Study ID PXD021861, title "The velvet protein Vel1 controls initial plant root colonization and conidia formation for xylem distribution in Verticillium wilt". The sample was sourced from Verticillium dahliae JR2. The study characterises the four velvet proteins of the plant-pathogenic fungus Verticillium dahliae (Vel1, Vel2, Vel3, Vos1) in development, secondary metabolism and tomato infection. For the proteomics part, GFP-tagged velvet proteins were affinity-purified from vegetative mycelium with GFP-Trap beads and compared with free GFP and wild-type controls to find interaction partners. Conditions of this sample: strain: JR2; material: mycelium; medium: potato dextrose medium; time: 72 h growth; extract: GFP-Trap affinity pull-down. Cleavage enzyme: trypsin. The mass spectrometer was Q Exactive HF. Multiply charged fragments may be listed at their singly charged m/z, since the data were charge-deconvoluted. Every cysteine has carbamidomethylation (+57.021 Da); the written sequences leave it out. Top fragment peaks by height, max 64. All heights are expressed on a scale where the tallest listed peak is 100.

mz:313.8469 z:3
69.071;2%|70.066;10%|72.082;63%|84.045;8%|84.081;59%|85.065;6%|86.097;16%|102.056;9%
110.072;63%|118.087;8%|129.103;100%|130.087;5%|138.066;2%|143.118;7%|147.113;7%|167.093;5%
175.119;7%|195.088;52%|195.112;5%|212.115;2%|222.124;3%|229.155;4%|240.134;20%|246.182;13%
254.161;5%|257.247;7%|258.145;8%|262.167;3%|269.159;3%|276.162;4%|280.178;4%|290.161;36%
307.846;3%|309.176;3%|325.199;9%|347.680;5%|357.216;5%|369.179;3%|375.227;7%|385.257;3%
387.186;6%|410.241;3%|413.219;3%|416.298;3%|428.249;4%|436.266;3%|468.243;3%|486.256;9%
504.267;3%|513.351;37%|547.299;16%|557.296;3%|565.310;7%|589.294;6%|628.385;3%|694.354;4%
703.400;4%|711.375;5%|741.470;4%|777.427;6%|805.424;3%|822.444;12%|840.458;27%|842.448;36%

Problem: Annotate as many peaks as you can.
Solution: y1 = 118.087 | y2 = 246.182 | y3 = 375.227 | y4 = 504.267 | b2 = 195.088 | b4 = 436.266 | b5 = 565.310 | b6 = 694.354 | b6²⁺ = 347.680 | b7 = 822.444 | y2-NH3 = 229.155 | y3-H2O = 357.216 | y4-H2O = 486.256 | b3-H2O = 290.161 | b5-H2O = 547.299 | b7-NH3 = 805.424 | a2 = 167.093 | a3 = 280.178 | p-H2O³⁺ = 307.846 | internal KE-H2O = 240.134 | internal KE = 258.145 | internal KEE-H2O = 369.179 | internal KEE = 387.186 | internal GLKE = 428.249 | Imm-V = 72.082 | Imm-E-H2O = 84.045 | Imm-K-NH3 = 84.081 | Imm-L/I = 86.097 | Imm-E = 102.056 | Imm-H = 110.072

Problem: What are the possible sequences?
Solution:
1. HGLKEEKV (confident, 99%)

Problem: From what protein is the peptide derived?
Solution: Translationally-controlled tumor protein homolog (BJF96_g3168, A0A2J8C9B1), residues 163 to 170.